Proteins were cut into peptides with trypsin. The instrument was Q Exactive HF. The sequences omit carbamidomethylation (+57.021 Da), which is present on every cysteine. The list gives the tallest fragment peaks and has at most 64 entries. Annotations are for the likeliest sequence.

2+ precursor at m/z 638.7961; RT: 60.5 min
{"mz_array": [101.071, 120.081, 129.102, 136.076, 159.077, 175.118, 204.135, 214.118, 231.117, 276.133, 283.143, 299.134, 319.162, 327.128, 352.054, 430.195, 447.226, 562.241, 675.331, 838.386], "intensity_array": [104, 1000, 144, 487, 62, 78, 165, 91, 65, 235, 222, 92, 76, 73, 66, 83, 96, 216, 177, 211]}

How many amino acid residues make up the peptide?
11 residues.

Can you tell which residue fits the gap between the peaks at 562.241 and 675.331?
gap=113.090; residue=leucine or isoleucine (L/I); residue mass=113.084

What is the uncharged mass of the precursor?
1275.578 Da; that is (m/z − 1.00728) times 2.

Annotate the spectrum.
204.14 [y2+], 319.16 [y3+], 447.23 [y4+], 562.24 [y5+], 675.33 [y6+], 838.39 [y7+], 276.13 [b3+], 129.10 [y1-H2O+], 430.20 [y4-NH3+], 101.07 [a2+], 120.08 [imm(F)], 136.08 [imm(Y)]

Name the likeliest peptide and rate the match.
  GAFYYLDQDGK [0.99]

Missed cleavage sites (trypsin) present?
There are none.

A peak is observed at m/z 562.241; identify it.
m/z 562.241 is due to y5+, that is, the last 5 residues (DQDGK), charge 1+.

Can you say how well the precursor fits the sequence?
By calculation the m/z is 638.7959, which means an error of +0.4 ppm.

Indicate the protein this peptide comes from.
Putative endo-beta-N-acetylglucosaminidase (lytB, P59205, Streptococcus pneumoniae), residues 94 to 104.